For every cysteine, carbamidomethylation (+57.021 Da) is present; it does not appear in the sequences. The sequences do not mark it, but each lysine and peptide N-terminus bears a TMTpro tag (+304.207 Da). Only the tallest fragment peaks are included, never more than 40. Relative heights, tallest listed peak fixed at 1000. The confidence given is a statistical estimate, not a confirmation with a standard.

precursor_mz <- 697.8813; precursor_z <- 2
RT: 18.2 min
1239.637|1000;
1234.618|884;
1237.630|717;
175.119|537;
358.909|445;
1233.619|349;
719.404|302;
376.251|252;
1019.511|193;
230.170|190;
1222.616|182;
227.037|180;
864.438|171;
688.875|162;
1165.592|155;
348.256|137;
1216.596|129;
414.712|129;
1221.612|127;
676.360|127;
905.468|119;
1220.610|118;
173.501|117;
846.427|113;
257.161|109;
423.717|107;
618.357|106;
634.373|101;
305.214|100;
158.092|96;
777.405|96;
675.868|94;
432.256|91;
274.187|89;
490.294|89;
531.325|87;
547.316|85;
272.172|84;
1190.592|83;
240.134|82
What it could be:
1) ANGETSVGTVR, 99%
Mods: only the fixed ones
Bond coverage: 9 of 10
From protein: Sodium/calcium exchanger 2 (Slc8a2, P48768)
Location: 112-122
Assignments:
  175.119 y1
  274.187 y2
  432.256 y4
  531.325 y5
  618.357 y6
  719.404 y7
  905.468 y9
  1019.511 y10
  376.251 b1
  490.294 b2
  547.316 b3
  676.360 b4
  777.405 b5
  864.438 b6
  158.092 y1-NH3
  257.161 y2-NH3
  846.427 b6-H2O
  348.256 a1
  688.875 parent-H2O^2
  305.214 tag ion

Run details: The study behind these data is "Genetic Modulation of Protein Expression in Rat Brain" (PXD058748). The sample derives from Rattus norvegicus. Recorded for this sample: material: whole brain. Digestion: trypsin. Acquired on Orbitrap Fusion with HCD.